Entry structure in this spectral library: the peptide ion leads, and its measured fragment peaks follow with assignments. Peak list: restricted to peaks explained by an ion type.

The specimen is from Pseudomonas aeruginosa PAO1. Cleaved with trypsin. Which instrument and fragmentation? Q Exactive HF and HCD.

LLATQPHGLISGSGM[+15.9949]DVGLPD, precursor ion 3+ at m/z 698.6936
  110.071; 4.3 H immonium
  199.180; 8.3 a_2
  227.175; 7.4 b_2
  231.097; 100.0 y_2
  298.213; 2.2 b_3
  320.091; 1.4 int GM[+15.9949]D
  399.258; 1.4 b_4
  527.318; 2.1 b_5
  740.386; 1.5 b_15^2
  788.892; 1.9 b_16-H2O^2
  797.898; 5.6 b_16^2
  818.451; 2.2 b_8
  866.941; 2.3 b_18-H2O^2
  875.939; 3.0 b_18^2
  876.446; 3.5 b_18^2 isotope
  931.536; 3.3 b_9
  1044.620; 5.2 b_10
  1131.653; 1.4 b_11
Certainty: firm

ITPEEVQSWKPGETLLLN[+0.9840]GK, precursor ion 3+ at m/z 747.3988
  129.102; 40.0 y_1-H2O
  130.086; 6.3 y_1-NH3
  147.113; 12.2 y_1
  159.091; 5.3 W immonium
  187.144; 42.7 a_2
  204.134; 19.8 y_2
  215.139; 36.3 b_2
  319.161; 15.3 y_3
  356.145; 11.5 int PEE
  432.245; 6.4 y_4
  455.212; 10.8 int PEEV
  521.792; 12.7 y_10^2
  583.274; 8.8 int PEEVQ
  585.842; 5.4 y_11^2
  676.021; 100.0 y_18^3
  709.703; 9.6 y_19^3
  722.399; 5.0 y_13^2
  786.427; 9.4 y_14^2
  835.961; 6.2 y_15^2
  836.463; 8.7 y_15^2 isotope
  900.483; 13.1 y_16^2
  965.004; 8.6 y_17^2
  965.506; 11.8 y_17^2 isotope
  1005.020; 7.9 y_18-NH3^2
  1013.527; 62.1 y_18^2
  1042.579; 30.9 y_10
Certainty: firm

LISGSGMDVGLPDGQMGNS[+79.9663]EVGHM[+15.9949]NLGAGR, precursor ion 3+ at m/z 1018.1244
  175.118; 5.0 y_1
  199.180; 100.0 a_2
  227.175; 35.5 b_2
  232.140; 8.1 y_2
  314.206; 7.9 b_3
  345.177; 5.6 int ISGS
  360.198; 14.9 y_4
  464.723; 4.9 y_9^2
  473.282; 6.1 y_5
  587.325; 8.3 y_6
  734.361; 8.0 y_7
  761.349; 11.8 b_8
  813.329; 5.5 y_15^2
  842.407; 4.7 b_9-H2O
  856.881; 8.1 y_17-H3PO4^2
  860.419; 8.5 b_9
  899.432; 5.1 b_10-H2O
  905.872; 18.0 y_17^2
  917.441; 9.8 b_10
  928.443; 14.4 y_9
  942.725; 5.6 y_28^3
  962.921; 58.5 y_19-H3PO4^2
  979.909; 13.0 y_19-CH4SO^2
  1002.902; 6.6 y_19-H2O^2
  1003.400; 11.0 y_19-NH3^2
  1003.908; 19.1 y_19-NH3^2 isotope
  1011.909; 87.5 y_19^2
  1030.523; 9.6 b_11
  1047.974; 26.8 y_21-H3PO4^2
  1064.964; 7.7 y_21-CH4SO^2
  1068.452; 8.7 y_20^2
  1088.455; 5.6 y_21-NH3^2
  1088.960; 9.4 y_21-NH3^2 isotope
  1096.962; 45.3 y_21^2
  1146.496; 16.1 y_22^2
  1155.021; 8.3 y_23-H3PO4^2
  1204.010; 14.0 y_23^2
  1249.053; 6.0 y_25-H3PO4^2
  1298.042; 8.6 y_25^2
  1364.596; 16.1 y_28-H3PO4^2
  1370.068; 5.0 y_27^2
  1405.078; 6.0 y_28-NH3^2
  1413.586; 20.3 y_28^2
Certainty: firm

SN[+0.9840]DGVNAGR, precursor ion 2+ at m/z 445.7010
  175.071; 29.7 a_2
  175.119; 21.6 y_1
  185.056; 12.7 b_2-H2O
  203.066; 51.1 b_2
  232.140; 17.6 y_2
  300.082; 8.9 b_3-H2O
  303.177; 36.6 y_3
  318.093; 17.7 b_3
  357.103; 24.4 b_4-H2O
  375.114; 8.4 b_4
  400.190; 8.7 y_4-NH3
  417.220; 100.0 y_4
  516.289; 22.8 y_5
  573.310; 75.3 y_6
  688.337; 99.9 y_7
  803.361; 11.3 y_8
Certainty: firm

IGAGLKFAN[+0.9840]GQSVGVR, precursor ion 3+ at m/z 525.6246
  120.081; 35.0 F immonium
  143.118; 14.6 a_2
  171.112; 39.3 b_2
  175.119; 28.0 y_1
  186.087; 6.3 int GQ
  187.107; 11.8 int SV
  271.176; 11.1 a_4
  299.171; 9.8 b_4
  331.208; 24.8 y_3
  430.274; 12.7 y_4
  517.309; 38.8 y_5
  582.311; 15.3 y_11^2
  645.370; 14.5 y_6
  667.365; 9.3 y_13^2
  702.389; 22.7 y_7
  702.882; 18.7 y_14^2
  703.385; 29.1 y_14^2 isotope
  722.389; 10.5 y_15-H2O^2
  722.883; 17.9 y_15-NH3^2
  731.394; 100.0 y_15^2
  741.425; 6.8 b_8-NH3
  817.418; 32.3 y_8
  888.453; 30.0 y_9
  930.503; 7.0 b_10
  1035.520; 32.9 y_10
Certainty: firm

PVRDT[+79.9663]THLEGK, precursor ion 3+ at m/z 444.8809
  110.071; 12.9 H immonium
  129.102; 16.7 y_1-H2O
  130.086; 5.8 y_1-NH3
  147.113; 8.8 y_1
  169.134; 3.2 a_2
  186.123; 3.1 y_2-H2O
  197.128; 1.7 b_2
  204.134; 13.7 y_2
  234.632; 3.1 b_4^2
  292.163; 4.9 y_5^2
  315.166; 3.4 y_3-H2O
  333.177; 2.9 y_3
  342.686; 3.1 y_6^2
  384.207; 3.2 y_7-H3PO4^2
  395.202; 9.4 b_7-H3PO4^2
  412.222; 100.0 parent-H3PO4^3
  435.190; 2.7 b_7-H2O^2
  438.881; 3.0 parent-H2O^3
  439.210; 2.7 parent-NH3^3
  451.745; 4.7 b_8-H3PO4^2
  468.256; 4.0 b_4
  500.735; 1.7 b_8^2
  516.266; 6.5 b_9-H3PO4^2
  519.770; 2.8 y_9-H3PO4^2
  544.777; 4.4 b_10-H3PO4^2
  551.297; 4.5 b_5-H3PO4
  565.252; 4.3 b_9^2
  568.757; 2.6 y_9^2
  569.304; 3.9 y_10-H3PO4^2
  583.313; 2.7 y_5
  593.767; 2.3 b_10^2
  618.292; 2.8 y_10^2
  684.367; 1.8 y_6
  789.399; 2.3 b_7-H3PO4
Certainty: good